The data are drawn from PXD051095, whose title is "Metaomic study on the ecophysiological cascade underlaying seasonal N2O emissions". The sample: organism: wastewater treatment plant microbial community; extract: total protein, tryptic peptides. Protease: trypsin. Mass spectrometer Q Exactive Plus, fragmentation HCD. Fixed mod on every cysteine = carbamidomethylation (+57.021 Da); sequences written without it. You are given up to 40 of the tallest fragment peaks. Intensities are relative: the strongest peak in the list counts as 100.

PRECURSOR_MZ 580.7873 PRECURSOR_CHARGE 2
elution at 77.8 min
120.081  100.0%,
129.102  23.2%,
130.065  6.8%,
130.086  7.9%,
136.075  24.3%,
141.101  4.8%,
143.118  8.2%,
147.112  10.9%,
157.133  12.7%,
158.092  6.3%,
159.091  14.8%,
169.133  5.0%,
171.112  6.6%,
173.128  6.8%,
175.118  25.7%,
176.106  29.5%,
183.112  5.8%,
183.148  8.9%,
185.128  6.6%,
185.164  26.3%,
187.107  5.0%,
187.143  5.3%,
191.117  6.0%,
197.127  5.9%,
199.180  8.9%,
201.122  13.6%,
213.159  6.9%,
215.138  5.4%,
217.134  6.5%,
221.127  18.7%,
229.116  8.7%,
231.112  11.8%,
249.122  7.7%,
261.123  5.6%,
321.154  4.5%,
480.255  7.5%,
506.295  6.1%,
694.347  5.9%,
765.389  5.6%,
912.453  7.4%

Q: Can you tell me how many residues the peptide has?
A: It contains 10 residues.

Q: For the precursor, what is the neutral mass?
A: 1159.560 Da, found by subtracting 1.00728 from the m/z and multiplying the difference by 2.

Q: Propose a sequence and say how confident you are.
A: FTFADVAAYR
ID confidence: 0.99

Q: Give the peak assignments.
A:
ion	m/z
imm. F	120.08
imm. Y	136.08
int. VA-CO	143.12
y1-NH3	158.09
int. VA	171.11
y1	175.12
a2	221.13
b2-H2O	231.11
b2	249.12
y2-NH3	321.15
y4	480.26
y6	694.35
y7	765.39
y8	912.45

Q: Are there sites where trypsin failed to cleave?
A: No site was missed.

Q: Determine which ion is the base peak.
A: The ion observed at m/z 120.081 is imm. F. It represents the immonium ion of phenylalanine.

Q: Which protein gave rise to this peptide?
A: Cation acetate symporter (E4Q23_08125, A0ABX1TY10, Candidatus Accumulibacter), residues 137 to 146.